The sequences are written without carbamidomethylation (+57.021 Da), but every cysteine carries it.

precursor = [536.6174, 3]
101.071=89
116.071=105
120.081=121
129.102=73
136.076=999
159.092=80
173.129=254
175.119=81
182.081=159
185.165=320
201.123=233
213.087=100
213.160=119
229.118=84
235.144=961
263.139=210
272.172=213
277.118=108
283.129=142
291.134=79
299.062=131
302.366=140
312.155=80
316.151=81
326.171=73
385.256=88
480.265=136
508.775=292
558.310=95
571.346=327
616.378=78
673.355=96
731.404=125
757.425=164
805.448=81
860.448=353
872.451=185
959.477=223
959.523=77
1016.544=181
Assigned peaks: {"y1": 175.12, "y2": 272.17, "y3": 385.26, "y6": 805.45, "y8": 959.52, "y8²⁺": 480.27, "y9": 1016.54, "y9²⁺": 508.78, "y10²⁺": 558.31, "y12²⁺": 673.36, "b2": 263.14, "a2": 235.14, "int. VE": 229.12, "imm(Y)": 136.08, "imm(W)": 159.09}
Peptide call: YVETVGPGPHWIPR 0.99
Modifications: none
Molecular formula: C76H110N20O19
Theoretical neutral mass: 1606.8256 Da
Backbone bonds with an ion: 8 of 13
Precursor neutral mass: 1606.830 Da
Probable second peptide in the scan: LSDWPEVVK [z=2] - b2 201.12, b3 316.15, y5 571.35, y6 757.43, y7 872.45

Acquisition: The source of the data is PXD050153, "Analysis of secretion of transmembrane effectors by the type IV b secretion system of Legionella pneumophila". Organism of origin: Legionella pneumophila. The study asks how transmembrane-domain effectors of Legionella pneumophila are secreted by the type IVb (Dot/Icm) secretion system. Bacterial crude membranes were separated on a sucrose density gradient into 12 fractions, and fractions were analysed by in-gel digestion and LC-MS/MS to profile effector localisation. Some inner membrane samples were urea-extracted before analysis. Cleaved with trypsin. The measurements used Q Exactive as the mass spectrometer and HCD for fragmentation.